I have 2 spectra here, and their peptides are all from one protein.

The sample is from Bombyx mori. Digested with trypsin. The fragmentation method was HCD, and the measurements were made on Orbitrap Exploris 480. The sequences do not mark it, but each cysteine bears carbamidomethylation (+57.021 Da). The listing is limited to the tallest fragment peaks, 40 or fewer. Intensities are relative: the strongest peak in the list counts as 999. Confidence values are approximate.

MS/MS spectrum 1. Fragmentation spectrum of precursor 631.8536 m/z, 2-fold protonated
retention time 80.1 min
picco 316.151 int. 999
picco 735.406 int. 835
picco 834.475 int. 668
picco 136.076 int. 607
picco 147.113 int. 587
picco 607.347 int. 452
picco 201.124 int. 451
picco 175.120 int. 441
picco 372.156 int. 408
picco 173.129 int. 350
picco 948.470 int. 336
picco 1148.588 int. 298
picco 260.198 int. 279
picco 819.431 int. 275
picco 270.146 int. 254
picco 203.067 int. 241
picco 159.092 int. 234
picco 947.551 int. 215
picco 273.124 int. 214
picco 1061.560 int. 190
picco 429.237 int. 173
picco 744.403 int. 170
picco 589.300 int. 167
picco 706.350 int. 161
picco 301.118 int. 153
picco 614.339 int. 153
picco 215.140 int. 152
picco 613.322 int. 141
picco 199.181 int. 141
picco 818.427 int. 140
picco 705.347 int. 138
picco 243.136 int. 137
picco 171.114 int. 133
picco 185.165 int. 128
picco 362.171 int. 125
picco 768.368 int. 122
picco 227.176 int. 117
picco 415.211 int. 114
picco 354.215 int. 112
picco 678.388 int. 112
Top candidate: SDLLVGAPTYVK [0.99]
Peak assignments: 147.113 y1; 607.347 y5; 678.388 y6; 735.406 y7; 834.475 y8; 947.551 y9; 203.067 b2; 316.151 b3; 429.237 b4; 199.181 int. LL-28; 227.176 int. LL; 270.146 int. APT; 362.171 int. PTY; 136.076 immonium Y

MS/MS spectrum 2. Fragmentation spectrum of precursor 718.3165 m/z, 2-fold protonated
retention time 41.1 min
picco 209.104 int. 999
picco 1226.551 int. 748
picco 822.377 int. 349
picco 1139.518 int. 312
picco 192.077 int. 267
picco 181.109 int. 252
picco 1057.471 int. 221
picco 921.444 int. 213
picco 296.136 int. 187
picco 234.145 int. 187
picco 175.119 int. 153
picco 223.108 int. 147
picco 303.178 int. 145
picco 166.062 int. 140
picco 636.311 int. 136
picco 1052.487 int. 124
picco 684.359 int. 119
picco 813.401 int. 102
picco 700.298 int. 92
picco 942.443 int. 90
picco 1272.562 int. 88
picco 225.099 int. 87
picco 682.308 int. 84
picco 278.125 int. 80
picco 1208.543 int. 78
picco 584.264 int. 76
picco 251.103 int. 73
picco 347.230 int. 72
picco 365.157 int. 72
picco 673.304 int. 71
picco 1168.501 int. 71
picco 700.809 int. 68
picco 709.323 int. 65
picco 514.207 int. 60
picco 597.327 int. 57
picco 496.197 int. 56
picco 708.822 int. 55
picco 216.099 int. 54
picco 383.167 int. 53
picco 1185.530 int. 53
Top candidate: YSQDEESSYISK [0.99]
Peak assignments: 234.145 y2; 347.230 y3; 597.327 y5; 684.359 y6; 813.401 y7; 942.443 y8; 1057.471 y9; 1185.530 y10; 1272.562 y11; 251.103 b2; 1168.501 y10-17; 584.264 y10-18^2; 223.108 a2

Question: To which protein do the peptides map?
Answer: Integrin alpha3 (101746113, A0A076JQH6).

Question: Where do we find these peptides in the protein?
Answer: YSQDEESSYISK (226-237), SDLLVGAPTYVK (329-340).

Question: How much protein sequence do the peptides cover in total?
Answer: Coverage: 24 of 945 residues, 3%.